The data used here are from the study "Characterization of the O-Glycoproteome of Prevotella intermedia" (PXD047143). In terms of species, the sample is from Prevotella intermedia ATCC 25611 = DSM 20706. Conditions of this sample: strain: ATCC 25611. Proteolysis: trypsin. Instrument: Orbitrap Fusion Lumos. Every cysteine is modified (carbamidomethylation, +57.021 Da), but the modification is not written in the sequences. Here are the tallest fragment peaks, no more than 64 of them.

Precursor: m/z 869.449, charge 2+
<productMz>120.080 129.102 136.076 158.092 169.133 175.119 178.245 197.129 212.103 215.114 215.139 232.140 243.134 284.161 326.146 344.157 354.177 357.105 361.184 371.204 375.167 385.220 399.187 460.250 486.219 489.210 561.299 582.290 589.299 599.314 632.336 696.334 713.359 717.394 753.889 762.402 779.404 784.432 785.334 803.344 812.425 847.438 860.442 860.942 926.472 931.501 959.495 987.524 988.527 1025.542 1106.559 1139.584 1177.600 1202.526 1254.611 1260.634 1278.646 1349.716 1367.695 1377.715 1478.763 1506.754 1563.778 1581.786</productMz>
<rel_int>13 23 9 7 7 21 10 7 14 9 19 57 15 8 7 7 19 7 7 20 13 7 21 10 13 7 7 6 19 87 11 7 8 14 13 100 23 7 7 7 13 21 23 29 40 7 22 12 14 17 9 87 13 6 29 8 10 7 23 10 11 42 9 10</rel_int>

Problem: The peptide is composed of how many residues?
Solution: Number of residues: 15.

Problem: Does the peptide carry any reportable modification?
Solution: No, none to report.

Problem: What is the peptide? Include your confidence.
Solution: VDRIDNVFFATVEGR (prob. 0.99)

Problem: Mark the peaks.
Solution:
imm(F) 120.08
y1-NH3 158.09
y1 175.12
y2-NH3 215.11
y2 232.14
y3-NH3 344.16
b3-NH3 354.18
y3 361.18
b3 371.20
int DRI 385.22
y4 460.25
y5 561.30
b5-NH3 582.29
b10^2 589.30
b5 599.31
y6 632.34
b6-NH3 696.33
b6 713.36
b13^2 753.89
y13^2 762.40
y7 779.40
a7 784.43
b7 812.43
prec-H2O^2 860.44
prec-NH3^2 860.94
y8 926.47
a8 931.50
b8 959.50
y9 1025.54
b9 1106.56
y10 1139.58
b10 1177.60
y11 1254.61
b11-H2O 1260.63
b11 1278.65
a12 1349.72
y12 1367.70
b12 1377.72
a13 1478.76
b13 1506.75
b14 1563.78

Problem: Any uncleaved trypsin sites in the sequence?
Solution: 1, located after R3.